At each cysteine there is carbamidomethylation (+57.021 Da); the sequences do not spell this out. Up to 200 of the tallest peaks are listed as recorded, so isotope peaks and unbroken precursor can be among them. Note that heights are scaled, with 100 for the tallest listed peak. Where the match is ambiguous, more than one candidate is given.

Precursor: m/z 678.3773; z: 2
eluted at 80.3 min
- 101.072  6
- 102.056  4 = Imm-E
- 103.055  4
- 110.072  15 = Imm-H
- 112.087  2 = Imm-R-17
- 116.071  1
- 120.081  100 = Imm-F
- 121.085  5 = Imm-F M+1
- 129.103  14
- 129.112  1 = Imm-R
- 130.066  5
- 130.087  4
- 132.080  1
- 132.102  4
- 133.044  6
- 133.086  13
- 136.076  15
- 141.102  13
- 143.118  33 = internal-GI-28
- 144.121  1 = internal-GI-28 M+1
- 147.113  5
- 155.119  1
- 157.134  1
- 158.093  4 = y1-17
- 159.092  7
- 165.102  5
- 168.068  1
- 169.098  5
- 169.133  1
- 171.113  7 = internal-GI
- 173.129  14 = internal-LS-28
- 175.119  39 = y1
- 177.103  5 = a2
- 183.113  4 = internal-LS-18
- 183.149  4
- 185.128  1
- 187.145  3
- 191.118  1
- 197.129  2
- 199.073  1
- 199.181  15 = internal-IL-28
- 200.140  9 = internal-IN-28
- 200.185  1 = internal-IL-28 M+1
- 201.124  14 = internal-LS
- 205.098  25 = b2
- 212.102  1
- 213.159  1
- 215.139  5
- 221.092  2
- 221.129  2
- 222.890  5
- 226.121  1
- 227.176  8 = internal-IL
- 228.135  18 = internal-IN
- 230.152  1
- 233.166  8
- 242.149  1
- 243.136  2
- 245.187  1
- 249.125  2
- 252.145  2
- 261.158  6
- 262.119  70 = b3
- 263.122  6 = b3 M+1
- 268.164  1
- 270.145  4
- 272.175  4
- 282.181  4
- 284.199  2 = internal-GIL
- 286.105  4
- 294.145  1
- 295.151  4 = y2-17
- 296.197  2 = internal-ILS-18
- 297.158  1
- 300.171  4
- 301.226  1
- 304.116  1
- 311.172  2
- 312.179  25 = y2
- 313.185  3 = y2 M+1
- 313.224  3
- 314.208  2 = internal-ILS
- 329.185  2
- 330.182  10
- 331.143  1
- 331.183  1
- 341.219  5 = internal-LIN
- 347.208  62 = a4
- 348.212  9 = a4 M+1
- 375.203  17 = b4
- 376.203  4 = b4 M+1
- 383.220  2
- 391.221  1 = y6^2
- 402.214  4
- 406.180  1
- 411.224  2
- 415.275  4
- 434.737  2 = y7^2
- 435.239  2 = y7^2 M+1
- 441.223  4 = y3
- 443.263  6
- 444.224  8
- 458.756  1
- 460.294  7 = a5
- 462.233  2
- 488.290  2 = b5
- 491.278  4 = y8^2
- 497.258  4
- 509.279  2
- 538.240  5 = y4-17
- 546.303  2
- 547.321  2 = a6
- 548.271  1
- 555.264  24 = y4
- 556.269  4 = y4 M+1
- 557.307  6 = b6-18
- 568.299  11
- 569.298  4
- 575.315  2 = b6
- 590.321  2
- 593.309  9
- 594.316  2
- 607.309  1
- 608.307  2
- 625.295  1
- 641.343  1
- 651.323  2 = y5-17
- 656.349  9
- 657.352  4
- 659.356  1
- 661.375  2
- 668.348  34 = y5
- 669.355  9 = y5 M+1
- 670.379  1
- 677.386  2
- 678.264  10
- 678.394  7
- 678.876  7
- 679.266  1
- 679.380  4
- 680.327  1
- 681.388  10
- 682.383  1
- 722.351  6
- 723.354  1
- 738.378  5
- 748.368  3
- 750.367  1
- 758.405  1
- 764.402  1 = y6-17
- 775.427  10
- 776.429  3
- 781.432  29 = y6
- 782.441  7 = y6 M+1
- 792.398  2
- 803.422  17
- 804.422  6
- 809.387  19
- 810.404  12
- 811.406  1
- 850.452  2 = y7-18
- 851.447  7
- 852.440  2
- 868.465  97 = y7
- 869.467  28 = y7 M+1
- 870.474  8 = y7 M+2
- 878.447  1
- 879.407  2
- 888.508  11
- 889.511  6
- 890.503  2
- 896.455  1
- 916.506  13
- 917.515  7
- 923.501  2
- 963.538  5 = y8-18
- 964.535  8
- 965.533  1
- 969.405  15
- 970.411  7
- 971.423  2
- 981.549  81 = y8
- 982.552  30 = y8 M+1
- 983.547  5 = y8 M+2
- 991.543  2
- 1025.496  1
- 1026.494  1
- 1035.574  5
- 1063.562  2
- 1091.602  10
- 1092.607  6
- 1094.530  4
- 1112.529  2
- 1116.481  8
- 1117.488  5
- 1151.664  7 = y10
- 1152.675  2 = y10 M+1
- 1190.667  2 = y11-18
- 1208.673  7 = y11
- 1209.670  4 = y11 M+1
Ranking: {"FGGILSLINEHR": "99%"}
Mass error: +3.2 ppm
Cleavages seen: 11 of 11
Source protein: Tripeptidyl-peptidase 1 (TPP1, O14773)
Protein's organism: Homo sapiens
Observed mass: 1354.740 Da

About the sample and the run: This sample is of Homo sapiens origin. Sample conditions: material: liver tissue; method: LC-MS/MS, Q Exactive HF. For these spectra the fragmentation method was HCD.